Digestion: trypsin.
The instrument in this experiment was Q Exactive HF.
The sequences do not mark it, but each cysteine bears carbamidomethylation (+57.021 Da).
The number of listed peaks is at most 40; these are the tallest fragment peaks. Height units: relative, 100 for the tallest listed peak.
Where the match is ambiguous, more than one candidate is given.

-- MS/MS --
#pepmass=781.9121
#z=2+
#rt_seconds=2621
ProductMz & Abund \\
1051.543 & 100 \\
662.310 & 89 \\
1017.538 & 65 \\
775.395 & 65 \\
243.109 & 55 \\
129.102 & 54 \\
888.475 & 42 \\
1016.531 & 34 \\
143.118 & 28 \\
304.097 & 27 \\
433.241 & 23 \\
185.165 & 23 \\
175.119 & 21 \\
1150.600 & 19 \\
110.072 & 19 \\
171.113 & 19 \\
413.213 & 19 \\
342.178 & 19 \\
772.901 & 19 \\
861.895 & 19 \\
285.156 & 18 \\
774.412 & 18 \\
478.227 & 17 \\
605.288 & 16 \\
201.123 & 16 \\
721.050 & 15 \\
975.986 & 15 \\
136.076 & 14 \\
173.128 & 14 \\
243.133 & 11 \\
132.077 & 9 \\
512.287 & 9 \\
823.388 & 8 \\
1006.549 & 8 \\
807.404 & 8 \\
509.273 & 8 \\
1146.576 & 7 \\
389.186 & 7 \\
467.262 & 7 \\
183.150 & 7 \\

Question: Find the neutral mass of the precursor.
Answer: It comes to 1561.810 Da, via (m/z − 1.00728) × 2.

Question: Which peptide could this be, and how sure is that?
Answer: GINQVYIIGGDGTQK
Reliability: 0.99

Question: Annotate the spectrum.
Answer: y1-H2O = 129.10 | immonium Y = 136.08 | a2 = 143.12 | b2 = 171.11 | internal NQ = 243.11 | b3 = 285.16 | internal NQV = 342.18 | b4 = 413.21 | y4 = 433.24 | b5 = 512.29 | y6 = 605.29 | y7 = 662.31 | precursor-H2O 2+ = 772.90 | y8 = 775.40 | y9 = 888.48 | y10 = 1051.54 | y11 = 1150.60

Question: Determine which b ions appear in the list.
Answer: b2, b3, b4 and b5.

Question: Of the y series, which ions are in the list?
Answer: y4, y6, y7, y8, y9, y10 and y11.

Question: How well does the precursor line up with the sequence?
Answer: From the calculated m/z, 781.9123, an error of -0.2 ppm follows.

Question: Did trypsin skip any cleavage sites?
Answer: There are none.